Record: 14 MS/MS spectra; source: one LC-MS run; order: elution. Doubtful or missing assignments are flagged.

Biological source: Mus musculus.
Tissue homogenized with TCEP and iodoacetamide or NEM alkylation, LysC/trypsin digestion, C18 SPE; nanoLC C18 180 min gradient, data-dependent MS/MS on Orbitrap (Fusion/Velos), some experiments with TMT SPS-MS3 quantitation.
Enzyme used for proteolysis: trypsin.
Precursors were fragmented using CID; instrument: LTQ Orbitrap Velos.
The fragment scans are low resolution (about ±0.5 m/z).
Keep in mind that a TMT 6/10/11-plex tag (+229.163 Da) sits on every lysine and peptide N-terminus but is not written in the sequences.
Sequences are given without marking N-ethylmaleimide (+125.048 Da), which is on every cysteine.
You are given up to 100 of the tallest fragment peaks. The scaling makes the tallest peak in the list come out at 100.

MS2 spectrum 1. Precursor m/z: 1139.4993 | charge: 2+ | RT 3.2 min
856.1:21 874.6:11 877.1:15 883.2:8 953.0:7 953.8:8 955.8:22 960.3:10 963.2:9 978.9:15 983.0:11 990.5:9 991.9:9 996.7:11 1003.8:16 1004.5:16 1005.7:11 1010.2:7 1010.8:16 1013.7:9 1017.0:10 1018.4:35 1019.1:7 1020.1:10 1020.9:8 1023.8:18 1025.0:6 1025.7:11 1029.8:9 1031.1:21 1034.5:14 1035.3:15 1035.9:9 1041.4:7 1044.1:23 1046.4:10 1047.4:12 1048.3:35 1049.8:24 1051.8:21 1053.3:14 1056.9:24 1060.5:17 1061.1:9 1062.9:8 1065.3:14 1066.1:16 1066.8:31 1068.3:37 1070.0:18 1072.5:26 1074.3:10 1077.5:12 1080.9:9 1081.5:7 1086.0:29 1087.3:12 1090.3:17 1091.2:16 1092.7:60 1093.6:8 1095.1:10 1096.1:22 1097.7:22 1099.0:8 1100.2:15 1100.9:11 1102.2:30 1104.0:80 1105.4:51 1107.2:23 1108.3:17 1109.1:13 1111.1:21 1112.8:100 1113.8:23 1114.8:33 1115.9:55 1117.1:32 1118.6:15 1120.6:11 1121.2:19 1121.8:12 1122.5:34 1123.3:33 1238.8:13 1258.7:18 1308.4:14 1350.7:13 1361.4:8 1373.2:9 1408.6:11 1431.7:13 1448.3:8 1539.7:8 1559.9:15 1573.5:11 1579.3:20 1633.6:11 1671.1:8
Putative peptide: unassigned

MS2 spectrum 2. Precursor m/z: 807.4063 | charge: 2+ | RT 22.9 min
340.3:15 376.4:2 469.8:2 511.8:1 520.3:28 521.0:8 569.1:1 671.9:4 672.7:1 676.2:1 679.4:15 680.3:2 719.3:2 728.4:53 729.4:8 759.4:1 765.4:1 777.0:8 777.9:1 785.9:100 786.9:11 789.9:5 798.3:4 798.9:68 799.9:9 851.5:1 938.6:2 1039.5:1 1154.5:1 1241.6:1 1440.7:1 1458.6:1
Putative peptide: no reliable match

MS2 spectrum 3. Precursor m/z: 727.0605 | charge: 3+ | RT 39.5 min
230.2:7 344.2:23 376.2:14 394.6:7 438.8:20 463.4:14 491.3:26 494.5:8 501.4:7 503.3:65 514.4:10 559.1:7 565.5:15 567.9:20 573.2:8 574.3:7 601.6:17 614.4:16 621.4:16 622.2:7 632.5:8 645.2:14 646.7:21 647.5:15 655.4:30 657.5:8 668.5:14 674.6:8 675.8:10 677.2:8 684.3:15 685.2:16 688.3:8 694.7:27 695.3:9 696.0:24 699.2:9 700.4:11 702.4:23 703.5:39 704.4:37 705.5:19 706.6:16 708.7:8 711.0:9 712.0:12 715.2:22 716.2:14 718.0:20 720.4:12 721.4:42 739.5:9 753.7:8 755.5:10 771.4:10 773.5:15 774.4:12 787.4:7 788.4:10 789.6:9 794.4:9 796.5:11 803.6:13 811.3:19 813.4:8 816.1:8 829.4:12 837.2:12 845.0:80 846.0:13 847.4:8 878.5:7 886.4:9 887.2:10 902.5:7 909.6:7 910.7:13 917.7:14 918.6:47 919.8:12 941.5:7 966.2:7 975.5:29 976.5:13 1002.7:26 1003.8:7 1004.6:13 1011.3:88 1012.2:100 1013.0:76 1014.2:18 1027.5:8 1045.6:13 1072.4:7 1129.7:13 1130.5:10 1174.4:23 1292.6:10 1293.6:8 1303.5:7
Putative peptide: NFPQLSEEERVNMK
Match confidence: 99%
Calculated monoisotopic mass: 2178.1509 Da | Error: +4.0 ppm | Order not shown by the fragments: Q4-L5
Annotation: 344.2 (b1+), 376.2 (y1+), 491.3 (b2+), 503.3 (y6++), 567.9 (y7++), 621.4 (y3+), 622.2 (y3+ iso1), 632.5 (y8++), 675.8 (y9++), 702.4 (y4-H2O+), 720.4 (y4+), 721.4 (precursor-H2O+++), 787.4 (y11-H2O++), 796.5 (y11++), 829.4 (b5+), 837.2 (b12++), 845.0 (y12++), 902.5 (b13++), 909.6 (y13-H2O++), 918.6 (y13++), 1045.6 (b7+), 1174.4 (b8+), 1303.5 (b9+)

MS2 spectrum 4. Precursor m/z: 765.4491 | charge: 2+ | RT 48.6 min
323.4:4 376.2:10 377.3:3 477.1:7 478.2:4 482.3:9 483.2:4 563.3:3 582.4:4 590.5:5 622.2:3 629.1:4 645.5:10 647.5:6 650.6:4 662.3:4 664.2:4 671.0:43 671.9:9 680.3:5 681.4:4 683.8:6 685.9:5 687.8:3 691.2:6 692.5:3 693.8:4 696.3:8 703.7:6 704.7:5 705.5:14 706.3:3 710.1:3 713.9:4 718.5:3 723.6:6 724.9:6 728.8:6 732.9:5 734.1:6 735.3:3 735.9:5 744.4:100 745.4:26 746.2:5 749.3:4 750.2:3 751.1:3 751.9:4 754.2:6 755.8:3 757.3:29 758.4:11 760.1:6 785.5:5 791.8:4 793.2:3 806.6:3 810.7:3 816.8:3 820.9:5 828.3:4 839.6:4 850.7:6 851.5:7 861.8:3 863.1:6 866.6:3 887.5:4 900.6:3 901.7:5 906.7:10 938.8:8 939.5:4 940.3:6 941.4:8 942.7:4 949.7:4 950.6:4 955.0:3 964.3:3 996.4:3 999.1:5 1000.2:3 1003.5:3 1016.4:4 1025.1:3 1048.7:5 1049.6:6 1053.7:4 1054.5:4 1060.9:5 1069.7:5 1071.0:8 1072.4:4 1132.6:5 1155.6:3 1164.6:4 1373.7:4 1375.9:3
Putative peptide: no reliable match

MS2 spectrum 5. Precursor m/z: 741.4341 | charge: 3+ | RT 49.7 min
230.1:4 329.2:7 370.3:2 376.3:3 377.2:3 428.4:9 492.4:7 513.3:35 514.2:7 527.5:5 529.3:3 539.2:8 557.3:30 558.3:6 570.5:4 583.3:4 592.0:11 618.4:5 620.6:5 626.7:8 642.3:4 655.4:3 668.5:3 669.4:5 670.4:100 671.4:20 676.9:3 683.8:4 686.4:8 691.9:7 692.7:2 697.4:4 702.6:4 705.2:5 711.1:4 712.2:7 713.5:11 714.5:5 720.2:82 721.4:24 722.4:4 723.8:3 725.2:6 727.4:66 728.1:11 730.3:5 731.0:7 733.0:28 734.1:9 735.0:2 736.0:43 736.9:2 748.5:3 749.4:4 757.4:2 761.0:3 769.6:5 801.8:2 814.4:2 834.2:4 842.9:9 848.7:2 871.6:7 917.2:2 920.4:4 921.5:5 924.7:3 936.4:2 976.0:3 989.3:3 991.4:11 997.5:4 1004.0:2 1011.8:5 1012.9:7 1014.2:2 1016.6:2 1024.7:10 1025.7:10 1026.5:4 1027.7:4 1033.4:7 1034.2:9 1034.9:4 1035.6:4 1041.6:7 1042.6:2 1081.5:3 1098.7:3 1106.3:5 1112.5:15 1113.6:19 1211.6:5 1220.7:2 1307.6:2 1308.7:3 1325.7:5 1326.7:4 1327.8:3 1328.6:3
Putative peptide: no peptide assigned

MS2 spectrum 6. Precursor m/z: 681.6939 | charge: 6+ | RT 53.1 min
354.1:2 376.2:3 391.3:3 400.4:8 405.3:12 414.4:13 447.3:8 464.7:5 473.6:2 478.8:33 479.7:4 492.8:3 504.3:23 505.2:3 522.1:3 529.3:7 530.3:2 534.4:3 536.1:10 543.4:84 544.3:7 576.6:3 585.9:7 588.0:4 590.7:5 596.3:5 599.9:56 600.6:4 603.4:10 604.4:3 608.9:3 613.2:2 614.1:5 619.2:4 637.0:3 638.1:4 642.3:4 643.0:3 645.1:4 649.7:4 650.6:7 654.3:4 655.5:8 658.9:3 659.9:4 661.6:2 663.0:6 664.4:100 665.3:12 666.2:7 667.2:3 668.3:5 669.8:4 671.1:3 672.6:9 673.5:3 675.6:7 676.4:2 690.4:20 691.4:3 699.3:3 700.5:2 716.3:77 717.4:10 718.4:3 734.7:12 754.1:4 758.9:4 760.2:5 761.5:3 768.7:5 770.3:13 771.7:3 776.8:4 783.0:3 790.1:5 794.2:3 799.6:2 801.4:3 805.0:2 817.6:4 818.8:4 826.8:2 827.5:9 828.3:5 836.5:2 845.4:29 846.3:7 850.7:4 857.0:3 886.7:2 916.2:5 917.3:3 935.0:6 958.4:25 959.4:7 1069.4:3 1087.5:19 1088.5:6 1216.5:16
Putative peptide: no confident match

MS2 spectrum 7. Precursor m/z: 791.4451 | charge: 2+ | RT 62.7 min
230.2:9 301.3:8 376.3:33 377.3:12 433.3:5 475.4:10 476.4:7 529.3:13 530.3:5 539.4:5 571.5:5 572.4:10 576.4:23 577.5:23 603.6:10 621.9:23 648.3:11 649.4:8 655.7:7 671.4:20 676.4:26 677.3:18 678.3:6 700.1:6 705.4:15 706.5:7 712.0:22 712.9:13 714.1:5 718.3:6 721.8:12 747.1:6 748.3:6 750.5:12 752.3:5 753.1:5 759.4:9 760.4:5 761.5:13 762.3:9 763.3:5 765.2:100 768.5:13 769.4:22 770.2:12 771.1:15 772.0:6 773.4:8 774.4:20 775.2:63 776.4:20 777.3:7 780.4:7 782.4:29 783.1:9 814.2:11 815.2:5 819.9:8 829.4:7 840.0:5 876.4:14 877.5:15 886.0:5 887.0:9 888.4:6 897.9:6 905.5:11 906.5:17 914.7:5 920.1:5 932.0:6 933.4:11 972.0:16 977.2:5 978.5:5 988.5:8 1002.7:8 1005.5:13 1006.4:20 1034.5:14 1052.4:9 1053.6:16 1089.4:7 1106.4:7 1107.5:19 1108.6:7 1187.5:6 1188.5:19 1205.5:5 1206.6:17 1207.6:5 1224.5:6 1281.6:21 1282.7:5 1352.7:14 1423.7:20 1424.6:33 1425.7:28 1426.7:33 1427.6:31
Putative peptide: none found

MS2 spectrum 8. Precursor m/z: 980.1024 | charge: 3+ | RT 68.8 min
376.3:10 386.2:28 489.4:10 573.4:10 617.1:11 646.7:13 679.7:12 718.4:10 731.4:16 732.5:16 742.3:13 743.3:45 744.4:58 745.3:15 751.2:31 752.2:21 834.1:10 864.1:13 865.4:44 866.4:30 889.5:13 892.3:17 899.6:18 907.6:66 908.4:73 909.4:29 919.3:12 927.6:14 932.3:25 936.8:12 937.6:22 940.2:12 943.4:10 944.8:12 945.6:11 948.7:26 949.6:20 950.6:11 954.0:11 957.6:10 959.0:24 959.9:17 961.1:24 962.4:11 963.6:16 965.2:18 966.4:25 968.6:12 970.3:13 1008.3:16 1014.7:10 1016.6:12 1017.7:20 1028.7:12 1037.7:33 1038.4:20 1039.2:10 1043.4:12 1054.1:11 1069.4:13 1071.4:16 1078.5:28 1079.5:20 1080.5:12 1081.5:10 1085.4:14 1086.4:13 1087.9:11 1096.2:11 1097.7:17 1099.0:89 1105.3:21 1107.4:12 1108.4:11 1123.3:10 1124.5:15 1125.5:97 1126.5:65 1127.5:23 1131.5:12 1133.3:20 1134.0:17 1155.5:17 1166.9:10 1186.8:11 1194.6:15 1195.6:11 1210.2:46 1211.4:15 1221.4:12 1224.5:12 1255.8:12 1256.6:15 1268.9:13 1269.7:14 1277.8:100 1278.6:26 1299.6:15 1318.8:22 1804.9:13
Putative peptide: VEDYEPYPDDGMGYGDYPM(ox)LPNR
Match confidence: 80%
Annotation: 386.2 (y3+), 573.4 (b3+), 743.3 (y6+), 865.4 (b5+), 866.4 (b5+ iso1), 907.6 (y16++), 962.4 (b6+), 1037.7 (y18++), 1078.5 (y9+), 1079.5 (y9+ iso1), 1125.5 (b7+), 1126.5 (b7+ iso1), 1194.6 (a8+), 1224.5 (y10-NH3+)

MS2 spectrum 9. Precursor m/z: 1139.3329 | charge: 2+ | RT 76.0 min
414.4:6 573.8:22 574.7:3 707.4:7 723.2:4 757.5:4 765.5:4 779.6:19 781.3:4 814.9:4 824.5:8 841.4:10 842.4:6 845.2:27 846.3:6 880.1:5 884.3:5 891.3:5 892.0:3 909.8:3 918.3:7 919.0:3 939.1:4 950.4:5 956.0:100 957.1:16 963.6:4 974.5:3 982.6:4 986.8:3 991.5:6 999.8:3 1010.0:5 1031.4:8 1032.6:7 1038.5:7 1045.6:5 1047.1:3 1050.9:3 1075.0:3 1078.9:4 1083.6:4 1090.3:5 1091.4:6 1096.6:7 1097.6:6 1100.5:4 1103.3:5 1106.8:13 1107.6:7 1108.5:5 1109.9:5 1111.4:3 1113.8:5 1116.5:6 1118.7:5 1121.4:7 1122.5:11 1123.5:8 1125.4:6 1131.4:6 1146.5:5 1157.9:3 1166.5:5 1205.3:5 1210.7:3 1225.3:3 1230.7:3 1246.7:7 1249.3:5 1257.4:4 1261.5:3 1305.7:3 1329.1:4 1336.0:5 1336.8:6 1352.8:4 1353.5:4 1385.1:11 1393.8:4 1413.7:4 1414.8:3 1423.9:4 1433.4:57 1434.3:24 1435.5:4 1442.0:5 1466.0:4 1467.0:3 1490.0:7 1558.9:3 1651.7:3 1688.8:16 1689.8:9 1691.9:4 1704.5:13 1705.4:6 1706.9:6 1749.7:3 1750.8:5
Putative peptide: unknown

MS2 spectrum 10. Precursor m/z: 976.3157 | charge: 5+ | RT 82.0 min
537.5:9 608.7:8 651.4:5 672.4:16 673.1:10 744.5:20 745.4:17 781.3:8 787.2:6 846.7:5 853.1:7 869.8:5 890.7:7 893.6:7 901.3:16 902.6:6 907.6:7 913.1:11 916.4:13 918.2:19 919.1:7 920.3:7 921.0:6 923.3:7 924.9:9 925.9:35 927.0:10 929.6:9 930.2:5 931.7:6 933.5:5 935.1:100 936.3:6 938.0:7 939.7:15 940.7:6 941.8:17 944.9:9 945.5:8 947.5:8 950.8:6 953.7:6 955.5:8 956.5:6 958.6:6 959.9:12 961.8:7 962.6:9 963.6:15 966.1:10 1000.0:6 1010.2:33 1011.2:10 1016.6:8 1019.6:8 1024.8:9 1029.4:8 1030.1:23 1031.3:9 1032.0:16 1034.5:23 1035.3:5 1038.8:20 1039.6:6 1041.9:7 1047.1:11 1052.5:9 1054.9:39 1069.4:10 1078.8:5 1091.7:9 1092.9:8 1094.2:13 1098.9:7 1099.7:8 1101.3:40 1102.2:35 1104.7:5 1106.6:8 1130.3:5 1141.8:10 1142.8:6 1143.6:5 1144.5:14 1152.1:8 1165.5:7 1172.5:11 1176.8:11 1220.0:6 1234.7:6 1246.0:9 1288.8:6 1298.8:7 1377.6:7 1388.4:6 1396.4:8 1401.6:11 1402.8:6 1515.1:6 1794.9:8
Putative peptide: no confident match

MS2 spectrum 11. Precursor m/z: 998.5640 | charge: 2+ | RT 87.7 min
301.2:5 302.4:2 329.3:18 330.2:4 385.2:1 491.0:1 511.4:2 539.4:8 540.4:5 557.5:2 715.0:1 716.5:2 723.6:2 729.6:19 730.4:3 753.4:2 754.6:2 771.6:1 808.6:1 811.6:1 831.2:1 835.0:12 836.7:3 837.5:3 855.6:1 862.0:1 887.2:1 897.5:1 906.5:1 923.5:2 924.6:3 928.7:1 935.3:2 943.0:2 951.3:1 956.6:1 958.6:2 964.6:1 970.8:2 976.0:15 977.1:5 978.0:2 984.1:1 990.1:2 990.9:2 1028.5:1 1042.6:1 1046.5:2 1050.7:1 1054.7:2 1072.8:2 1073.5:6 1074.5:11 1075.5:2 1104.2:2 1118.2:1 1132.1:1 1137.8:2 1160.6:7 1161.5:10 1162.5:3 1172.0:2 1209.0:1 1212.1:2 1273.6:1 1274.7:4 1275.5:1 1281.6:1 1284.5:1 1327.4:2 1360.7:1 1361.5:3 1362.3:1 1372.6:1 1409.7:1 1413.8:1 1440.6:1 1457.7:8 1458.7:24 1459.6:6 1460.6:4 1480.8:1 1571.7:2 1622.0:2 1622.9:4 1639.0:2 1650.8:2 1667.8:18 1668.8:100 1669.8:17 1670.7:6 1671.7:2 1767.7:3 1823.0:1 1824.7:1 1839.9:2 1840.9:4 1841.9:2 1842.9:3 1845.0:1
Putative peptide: unidentified

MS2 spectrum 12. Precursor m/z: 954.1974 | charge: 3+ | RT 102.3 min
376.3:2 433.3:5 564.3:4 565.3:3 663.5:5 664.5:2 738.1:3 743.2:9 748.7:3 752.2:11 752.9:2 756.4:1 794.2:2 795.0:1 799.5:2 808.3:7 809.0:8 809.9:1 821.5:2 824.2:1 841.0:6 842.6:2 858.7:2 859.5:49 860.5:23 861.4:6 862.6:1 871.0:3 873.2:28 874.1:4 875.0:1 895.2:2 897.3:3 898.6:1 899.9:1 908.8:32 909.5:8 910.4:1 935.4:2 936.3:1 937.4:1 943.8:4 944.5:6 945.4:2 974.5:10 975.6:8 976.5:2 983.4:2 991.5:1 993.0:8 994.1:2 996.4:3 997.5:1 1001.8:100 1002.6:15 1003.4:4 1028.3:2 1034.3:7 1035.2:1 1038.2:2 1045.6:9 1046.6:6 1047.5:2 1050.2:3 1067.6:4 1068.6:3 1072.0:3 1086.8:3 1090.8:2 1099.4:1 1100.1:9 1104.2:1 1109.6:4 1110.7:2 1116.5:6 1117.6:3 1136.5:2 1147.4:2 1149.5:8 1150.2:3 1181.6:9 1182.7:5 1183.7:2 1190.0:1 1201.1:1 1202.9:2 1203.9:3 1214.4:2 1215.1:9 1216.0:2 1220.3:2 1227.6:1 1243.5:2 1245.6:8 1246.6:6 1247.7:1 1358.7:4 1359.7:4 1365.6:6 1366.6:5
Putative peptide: not identified

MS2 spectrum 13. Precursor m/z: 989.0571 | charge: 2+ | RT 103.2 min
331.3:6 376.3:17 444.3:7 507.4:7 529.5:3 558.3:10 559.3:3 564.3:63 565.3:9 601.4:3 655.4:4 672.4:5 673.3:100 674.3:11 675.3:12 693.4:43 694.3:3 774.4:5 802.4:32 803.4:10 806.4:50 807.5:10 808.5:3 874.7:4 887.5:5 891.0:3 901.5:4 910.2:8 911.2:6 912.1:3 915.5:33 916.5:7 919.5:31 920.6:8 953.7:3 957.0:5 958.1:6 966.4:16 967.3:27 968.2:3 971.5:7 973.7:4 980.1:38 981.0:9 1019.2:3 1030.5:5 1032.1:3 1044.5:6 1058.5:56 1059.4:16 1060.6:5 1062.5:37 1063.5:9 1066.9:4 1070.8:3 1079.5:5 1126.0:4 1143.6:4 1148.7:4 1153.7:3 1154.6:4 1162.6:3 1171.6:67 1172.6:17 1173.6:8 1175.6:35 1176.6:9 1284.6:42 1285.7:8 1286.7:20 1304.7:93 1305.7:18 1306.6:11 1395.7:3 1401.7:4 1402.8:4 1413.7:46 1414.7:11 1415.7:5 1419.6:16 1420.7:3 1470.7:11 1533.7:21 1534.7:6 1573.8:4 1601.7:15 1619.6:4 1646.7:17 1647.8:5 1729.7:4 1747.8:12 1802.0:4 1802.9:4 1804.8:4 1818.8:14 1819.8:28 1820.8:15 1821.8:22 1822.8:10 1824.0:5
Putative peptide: EGM(ox)EAAVEKQRVR
Match confidence: 65%
Annotation: 331.3 (a1+), 558.3 (y4+), 559.3 (y4+ iso1), 675.3 (b4-NH3+), 915.5 (y5+), 916.5 (y5+ iso1), 980.1 (precursor-H2O++), 1062.5 (b8+), 1063.5 (b8+ iso1), 1143.6 (y7+), 1401.7 (b9-H2O+), 1402.8 (b9-NH3+), 1419.6 (b9+), 1420.7 (b9+ iso1)

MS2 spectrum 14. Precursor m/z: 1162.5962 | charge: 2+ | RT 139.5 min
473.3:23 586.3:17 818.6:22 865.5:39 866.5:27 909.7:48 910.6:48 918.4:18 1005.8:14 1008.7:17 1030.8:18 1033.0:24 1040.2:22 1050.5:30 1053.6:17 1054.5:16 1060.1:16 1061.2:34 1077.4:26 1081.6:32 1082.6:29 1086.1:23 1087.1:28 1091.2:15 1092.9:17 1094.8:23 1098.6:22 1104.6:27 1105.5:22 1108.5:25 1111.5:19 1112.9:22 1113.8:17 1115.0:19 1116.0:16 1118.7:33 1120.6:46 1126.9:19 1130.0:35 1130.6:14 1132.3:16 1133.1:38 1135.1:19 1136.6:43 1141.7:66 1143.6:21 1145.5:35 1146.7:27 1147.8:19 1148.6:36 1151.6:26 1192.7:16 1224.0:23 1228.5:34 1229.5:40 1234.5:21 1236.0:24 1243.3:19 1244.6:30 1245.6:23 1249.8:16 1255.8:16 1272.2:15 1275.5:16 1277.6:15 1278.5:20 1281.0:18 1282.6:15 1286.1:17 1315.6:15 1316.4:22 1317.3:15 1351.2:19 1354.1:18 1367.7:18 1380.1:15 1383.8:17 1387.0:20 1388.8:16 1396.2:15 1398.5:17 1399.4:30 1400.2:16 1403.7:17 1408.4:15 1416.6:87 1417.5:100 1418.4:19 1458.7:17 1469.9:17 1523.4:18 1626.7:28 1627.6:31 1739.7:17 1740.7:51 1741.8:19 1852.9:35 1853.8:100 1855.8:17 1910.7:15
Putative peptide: none found